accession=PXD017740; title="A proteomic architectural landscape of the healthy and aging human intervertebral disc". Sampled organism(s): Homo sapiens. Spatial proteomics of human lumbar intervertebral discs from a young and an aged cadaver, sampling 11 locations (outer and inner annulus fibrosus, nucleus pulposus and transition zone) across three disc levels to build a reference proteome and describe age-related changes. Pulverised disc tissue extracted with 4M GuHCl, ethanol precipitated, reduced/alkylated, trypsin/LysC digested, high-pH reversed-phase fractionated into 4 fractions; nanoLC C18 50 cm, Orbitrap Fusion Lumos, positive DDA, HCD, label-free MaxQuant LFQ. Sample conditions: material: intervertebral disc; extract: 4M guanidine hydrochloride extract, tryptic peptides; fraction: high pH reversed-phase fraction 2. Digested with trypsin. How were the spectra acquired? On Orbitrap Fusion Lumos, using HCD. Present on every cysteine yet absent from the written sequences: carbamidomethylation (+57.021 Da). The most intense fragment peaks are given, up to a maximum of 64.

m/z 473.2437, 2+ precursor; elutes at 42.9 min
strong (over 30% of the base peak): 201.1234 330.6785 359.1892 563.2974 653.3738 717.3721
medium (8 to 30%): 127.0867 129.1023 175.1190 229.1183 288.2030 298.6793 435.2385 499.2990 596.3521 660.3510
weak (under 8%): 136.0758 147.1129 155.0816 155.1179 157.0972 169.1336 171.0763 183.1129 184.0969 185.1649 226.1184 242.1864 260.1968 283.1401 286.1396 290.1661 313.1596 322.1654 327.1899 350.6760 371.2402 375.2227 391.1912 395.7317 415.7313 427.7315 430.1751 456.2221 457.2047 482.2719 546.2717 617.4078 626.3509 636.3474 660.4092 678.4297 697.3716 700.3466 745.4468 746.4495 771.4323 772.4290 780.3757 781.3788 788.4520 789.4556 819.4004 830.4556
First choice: DLGPQM[Oxidation]LR (prob. 99%)
PTMs: oxidation on M6
Monoisotopic mass: 944.4750 Da
Precursor error: -2.2 ppm
Bonds covered: 7 of 7
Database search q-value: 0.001
Source protein: Cartilage oligomeric matrix protein (COMP, P49747)
Residues: 29-36
Protein's organism: Homo sapiens
Residues the ladder does not order: none
Peak assignments: 175.1190: y(1), 288.2030: y(2), 435.2385: y(3), 563.2974: y(4), 660.3510: y(5), 330.6785: y(5)^2, 717.3721: y(6), 359.1892: y(6)^2, 830.4556: y(7), 415.7313: y(7)^2, 229.1183: b(2), 286.1396: b(3), 371.2402: y(3)-CH4SO, 499.2990: y(4)-CH4SO, 546.2717: y(4)-NH3, 596.3521: y(5)-CH4SO, 298.6793: y(5)-CH4SO^2, 322.1654: y(5)-NH3^2, 653.3738: y(6)-CH4SO, 700.3466: y(6)-NH3, 327.1899: y(6)-CH4SO^2, 350.6760: y(6)-NH3^2, 201.1234: a(2), 127.0867: internal GP-CO, 155.0816: internal GP, 226.1184: internal PQ, 283.1401: internal GPQ, 430.1751: internal GPQM[Oxidation]